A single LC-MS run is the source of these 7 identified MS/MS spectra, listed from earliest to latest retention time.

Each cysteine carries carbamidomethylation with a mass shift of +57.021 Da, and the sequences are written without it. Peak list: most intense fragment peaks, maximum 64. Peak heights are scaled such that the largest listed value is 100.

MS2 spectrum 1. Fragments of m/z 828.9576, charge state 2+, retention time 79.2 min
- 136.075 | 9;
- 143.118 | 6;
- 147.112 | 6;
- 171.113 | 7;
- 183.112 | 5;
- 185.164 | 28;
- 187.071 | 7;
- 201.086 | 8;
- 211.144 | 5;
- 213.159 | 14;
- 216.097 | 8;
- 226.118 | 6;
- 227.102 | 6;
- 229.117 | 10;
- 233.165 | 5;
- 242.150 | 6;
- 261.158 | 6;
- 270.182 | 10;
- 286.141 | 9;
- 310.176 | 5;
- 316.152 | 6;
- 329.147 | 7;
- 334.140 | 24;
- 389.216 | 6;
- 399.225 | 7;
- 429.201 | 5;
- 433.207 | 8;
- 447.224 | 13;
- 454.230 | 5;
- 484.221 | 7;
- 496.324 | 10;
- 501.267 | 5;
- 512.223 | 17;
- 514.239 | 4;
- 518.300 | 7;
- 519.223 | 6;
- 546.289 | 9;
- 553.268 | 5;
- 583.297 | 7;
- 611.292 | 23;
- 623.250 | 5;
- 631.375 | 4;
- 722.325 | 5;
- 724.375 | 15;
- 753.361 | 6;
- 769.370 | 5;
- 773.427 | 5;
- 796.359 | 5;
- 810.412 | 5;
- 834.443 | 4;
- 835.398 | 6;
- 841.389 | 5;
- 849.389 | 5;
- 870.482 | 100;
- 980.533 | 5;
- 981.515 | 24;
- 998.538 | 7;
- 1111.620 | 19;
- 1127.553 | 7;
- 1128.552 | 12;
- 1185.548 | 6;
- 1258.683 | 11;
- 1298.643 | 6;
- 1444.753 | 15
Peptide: IVGEFLQPGGYHVLK (confidence 99%)
From protein: Squalene monooxygenase (SQLE, Q14534)
Location: 162-176
Observed mass: 1655.901 Da
Peak labels: 147.112 y1; 496.324 y4; 773.427 y7; 870.482 y8; 1111.620 y10; 1258.683 y11; 1444.753 y13; 213.159 b2; 270.182 b3; 399.225 b4; 546.289 b5; 998.538 b10; 1298.643 b12; 981.515 b10-NH3; 185.164 a2; 187.071 int GE; 226.118 int QP; 233.165 int FL-CO; 242.150 int LQ; 261.158 int FL; 286.141 int VGE; 334.140 int GEF; 389.216 int FLQ; 433.207 int VGEF; 447.224 int GEFL; 512.223 int PGGYH; 611.292 int PGGYHV; 136.075 immonium Y

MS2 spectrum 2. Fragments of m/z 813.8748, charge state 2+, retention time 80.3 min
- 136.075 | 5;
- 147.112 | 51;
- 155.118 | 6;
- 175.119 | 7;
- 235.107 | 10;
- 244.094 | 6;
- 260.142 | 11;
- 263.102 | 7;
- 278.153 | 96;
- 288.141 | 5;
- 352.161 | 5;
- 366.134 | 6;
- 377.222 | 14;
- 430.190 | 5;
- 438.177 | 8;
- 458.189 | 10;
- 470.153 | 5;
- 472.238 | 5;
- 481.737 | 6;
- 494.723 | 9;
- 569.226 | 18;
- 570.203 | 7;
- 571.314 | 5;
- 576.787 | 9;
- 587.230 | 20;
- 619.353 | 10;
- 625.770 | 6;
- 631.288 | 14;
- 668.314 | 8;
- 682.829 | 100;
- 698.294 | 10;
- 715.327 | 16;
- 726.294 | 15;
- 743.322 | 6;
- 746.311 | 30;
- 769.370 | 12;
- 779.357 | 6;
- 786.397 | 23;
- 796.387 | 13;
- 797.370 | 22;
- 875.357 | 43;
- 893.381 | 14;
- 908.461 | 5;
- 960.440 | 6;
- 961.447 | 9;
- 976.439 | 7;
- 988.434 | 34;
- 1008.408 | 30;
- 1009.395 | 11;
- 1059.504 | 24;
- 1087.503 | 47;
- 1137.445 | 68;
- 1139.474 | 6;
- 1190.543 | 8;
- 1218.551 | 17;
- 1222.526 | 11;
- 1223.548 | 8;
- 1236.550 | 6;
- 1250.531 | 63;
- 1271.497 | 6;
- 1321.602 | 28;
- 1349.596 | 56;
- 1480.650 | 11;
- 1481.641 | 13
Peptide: FDPDRFDDELVMK (confidence 99%)
From protein: Cytochrome P450 20A1 (CYP20A1, Q6UW02)
Location: 384-396
Observed mass: 1625.735 Da
Peak labels: 147.112 y1; 278.153 y2; 377.222 y3; 619.353 y5; 576.787 y9(2+); 682.829 y11(2+); 263.102 b2; 631.288 b5; 893.381 b7; 1008.408 b8; 1137.445 b9; 569.226 b9(2+); 1250.531 b10; 625.770 b10(2+); 1349.596 b11; 1480.650 b12; 260.142 y2-H2O; 875.357 b7-H2O; 235.107 a2; 1321.602 a11; 746.311 int PDRFDD; 1481.641 b12 13C

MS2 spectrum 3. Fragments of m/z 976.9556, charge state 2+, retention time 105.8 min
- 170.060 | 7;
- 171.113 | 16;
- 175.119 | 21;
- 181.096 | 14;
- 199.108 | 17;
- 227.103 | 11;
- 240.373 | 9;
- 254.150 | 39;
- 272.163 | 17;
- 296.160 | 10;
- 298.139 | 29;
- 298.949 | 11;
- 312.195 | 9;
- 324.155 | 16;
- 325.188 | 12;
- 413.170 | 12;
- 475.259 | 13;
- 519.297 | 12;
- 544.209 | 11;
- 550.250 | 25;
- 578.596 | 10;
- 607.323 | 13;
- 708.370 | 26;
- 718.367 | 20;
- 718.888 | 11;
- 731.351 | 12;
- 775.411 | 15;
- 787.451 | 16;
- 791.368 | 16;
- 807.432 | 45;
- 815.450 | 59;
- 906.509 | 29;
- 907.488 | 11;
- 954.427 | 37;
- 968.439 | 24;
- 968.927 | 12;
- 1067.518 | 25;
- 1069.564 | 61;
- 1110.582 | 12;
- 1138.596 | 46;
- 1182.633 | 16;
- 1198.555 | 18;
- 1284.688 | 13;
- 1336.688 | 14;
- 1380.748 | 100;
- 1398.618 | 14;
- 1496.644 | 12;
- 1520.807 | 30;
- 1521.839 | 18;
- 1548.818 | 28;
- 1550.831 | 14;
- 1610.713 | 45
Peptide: GLTAPDAEMLYMQEVER (confidence 99%)
From protein: Tyrosine-protein phosphatase non-receptor type 21 (PTPN21, Q16825)
Location: 197-213
Observed mass: 1951.897 Da
Peak labels: 175.119 y1; 791.368 y6; 954.427 y7; 1067.518 y8; 1198.555 y9; 1398.618 y11; 1610.713 y13; 171.113 b2; 272.163 b3; 1496.644 y12-NH3; 254.150 b3-H2O; 325.188 b4-H2O; 968.439 prec-NH3(2+); 544.209 int PDAEM
Apparently also in the isolation window: RPPPAPAQPPEPEALPTIYVVTPTYAR/3 at m/z 976.86, with 708.370 y6; 807.432 y7; 815.450 b8; 1069.564 y9; 1138.596 b11; 1380.748 y12; 1548.818 b15

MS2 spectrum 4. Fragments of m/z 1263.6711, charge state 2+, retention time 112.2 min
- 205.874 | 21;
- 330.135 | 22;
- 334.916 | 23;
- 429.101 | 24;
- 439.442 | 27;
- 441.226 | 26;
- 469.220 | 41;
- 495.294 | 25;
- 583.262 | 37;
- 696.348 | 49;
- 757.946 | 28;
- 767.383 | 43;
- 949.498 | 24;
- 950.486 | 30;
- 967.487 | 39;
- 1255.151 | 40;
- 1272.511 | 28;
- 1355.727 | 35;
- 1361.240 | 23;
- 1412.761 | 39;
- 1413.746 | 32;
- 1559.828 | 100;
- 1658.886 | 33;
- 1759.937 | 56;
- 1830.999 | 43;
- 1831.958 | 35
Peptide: MSLHNLATVFGPTLLRPSEVESK (confidence 90%)
From protein: Active breakpoint cluster region-related protein (ABR, Q12979)
Location: 791-813
Observed mass: 2525.328 Da
Peak labels: 1355.727 y12; 1412.761 y13; 1559.828 y14; 1658.886 y15; 1759.937 y16; 1830.999 y17; 469.220 b4; 583.262 b5; 696.348 b6; 767.383 b7; 967.487 b9; 949.498 b9-H2O; 950.486 b9-NH3; 1831.958 b17-NH3; 441.226 a4; 1255.151 prec-NH3(2+)

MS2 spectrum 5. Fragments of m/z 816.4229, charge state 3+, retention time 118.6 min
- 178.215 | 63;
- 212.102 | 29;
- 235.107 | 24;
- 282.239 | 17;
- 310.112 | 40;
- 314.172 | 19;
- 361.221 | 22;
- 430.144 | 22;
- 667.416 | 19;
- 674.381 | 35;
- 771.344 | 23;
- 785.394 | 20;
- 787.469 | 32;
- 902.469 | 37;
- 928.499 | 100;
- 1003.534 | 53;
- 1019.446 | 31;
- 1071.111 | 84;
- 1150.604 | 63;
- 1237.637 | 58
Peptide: KPASAVLTCPNASFTDLAEIVSR (confidence 90%)
From protein: Patatin-like phospholipase domain-containing protein 7 (PNPLA7, Q6ZV29)
Location: 1223-1245
Observed mass: 2446.247 Da
Peak labels: 361.221 y3; 674.381 y6; 787.469 y7; 1003.534 y9; 1150.604 y10; 1237.637 y11; 667.416 b7; 928.499 b9; 212.102 int PN; 235.107 int SF; 314.172 int LAE

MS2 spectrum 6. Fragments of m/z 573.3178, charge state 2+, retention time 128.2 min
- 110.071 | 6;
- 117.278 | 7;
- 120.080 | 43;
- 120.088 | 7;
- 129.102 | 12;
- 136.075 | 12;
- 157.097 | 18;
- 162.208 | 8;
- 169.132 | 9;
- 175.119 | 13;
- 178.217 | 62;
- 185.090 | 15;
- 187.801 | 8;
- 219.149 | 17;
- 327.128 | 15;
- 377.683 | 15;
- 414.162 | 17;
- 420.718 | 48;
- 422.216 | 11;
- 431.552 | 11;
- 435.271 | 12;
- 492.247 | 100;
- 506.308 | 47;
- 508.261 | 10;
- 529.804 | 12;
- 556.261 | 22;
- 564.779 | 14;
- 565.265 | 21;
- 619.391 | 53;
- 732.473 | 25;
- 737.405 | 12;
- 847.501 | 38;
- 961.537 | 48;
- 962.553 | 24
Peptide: SPNDLLALFR (confidence 99%)
From protein: Peroxidasin homolog (PXDN, Q92626)
Location: 653-662
Observed mass: 1144.621 Da
Peak labels: 175.119 y1; 435.271 y3; 506.308 y4; 619.391 y5; 732.473 y6; 847.501 y7; 961.537 y8; 529.804 y9(2+); 185.090 b2; 414.162 b4; 157.097 a2; 327.128 int PND; 120.080 immonium F

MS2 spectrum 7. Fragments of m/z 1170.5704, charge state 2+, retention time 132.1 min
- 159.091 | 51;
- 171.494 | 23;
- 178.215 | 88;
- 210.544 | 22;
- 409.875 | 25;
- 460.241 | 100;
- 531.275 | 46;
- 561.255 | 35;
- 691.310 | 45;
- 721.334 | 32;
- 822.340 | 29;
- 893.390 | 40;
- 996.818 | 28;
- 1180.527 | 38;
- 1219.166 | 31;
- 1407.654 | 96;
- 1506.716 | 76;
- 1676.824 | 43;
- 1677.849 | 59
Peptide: AAWYTAGIVGGLSTVAMCAPSEK (confidence 90%)
From protein: Growth hormone-inducible transmembrane protein (GHITM, Q9H3K2)
Location: 218-240
Observed mass: 2339.126 Da
Peak labels: 460.241 y4; 531.275 y5; 691.310 y6; 822.340 y7; 893.390 y8; 1180.527 y11; 1407.654 y14; 1506.716 y15; 1676.824 y17; 721.334 b7; 159.091 immonium W

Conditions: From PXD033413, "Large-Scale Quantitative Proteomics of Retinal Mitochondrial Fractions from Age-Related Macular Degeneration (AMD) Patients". Organism: Homo sapiens. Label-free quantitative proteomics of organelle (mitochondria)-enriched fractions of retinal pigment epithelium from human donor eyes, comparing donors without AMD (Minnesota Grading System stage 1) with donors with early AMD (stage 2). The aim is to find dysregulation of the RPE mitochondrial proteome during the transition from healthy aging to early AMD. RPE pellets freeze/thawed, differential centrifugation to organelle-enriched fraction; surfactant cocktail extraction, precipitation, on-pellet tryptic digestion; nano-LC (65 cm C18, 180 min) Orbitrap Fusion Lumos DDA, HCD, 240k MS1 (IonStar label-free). Sample details: material: retinal pigment epithelium, organelle-enriched fraction; clinical group: early AMD (Minnesota Grading System stage 2). The digestion used trypsin. The peptides were measured on Orbitrap Fusion Lumos.